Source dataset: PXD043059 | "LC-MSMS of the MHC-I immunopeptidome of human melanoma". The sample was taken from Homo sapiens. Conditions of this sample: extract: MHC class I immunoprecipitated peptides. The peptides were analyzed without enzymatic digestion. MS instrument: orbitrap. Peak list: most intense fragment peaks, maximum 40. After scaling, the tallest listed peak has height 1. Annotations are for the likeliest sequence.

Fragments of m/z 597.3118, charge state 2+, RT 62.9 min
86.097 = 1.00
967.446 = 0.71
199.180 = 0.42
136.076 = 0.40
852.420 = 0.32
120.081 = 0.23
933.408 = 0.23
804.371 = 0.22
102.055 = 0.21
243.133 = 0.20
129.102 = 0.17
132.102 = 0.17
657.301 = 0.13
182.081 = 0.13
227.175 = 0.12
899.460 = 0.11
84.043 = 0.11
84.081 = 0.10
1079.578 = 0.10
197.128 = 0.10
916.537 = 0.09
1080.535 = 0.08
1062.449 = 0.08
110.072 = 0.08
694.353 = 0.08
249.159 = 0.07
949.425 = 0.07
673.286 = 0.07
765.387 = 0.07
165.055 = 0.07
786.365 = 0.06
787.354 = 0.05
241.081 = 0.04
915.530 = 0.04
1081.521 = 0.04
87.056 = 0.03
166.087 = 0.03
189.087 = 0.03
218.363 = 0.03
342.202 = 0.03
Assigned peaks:
y1: 182.081
y5: 694.353
y6: 765.387
y7: 852.420
y8: 967.446
y9: 1080.535
b2: 227.175
b3: 342.202
b8: 899.460
a2: 199.180
Imm-L/I: 86.097
Imm-Y: 136.076
Plausible peptides:
1. LLDSAQRDLY (0.99)
Modified residues: none | Elemental formula: C52H84N14O18 | Calculated mass: 1192.6088 Da | Explained intensity: 55% | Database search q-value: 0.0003 | Precursor neutral mass: 1192.609 Da